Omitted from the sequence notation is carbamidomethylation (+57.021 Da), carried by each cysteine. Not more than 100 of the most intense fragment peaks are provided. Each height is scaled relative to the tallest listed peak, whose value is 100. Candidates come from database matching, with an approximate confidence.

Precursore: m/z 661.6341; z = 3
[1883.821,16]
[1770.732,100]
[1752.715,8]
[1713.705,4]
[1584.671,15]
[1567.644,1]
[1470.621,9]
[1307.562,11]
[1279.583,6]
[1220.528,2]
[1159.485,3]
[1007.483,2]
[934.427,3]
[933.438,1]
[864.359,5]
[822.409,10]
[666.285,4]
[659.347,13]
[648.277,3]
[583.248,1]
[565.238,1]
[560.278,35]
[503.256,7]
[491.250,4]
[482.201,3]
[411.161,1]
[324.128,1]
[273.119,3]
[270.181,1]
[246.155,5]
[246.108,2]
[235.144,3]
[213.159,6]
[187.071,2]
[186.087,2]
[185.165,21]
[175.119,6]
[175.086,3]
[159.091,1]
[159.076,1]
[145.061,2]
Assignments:
1770.732 → y14
185.165 → a2
1883.821 → y15
1584.671 → y12
1307.562 → y10
1470.621 → y11
1752.715 → y14-H2O
175.119 → y1
213.159 → b2
864.359 → y6
1713.705 → y13
491.250 → y3
1220.528 → y9
187.071 → int GE
159.076 → int GE-CO
1567.644 → y12-NH3
270.181 → b3
Ranking:
1. VLGENYSIQDEEDCRR: 0.99
Formula: C80H127N25O32S | Mass error: +0.3 ppm | Backbone bonds with an ion: 10 of 15 | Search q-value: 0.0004 | Measured neutral mass: 1981.880 Da

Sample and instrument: This one is from Caenorhabditis elegans. Sample conditions: material: whole worm lysate, RNA bait pulldown; time: gravid adult; medium: NGM plates with E. coli HB101. Protease used: trypsin. The measurements were made on Q Exactive. Fragment m/z values are singly charged equivalents where a charge could be assigned, and as recorded otherwise.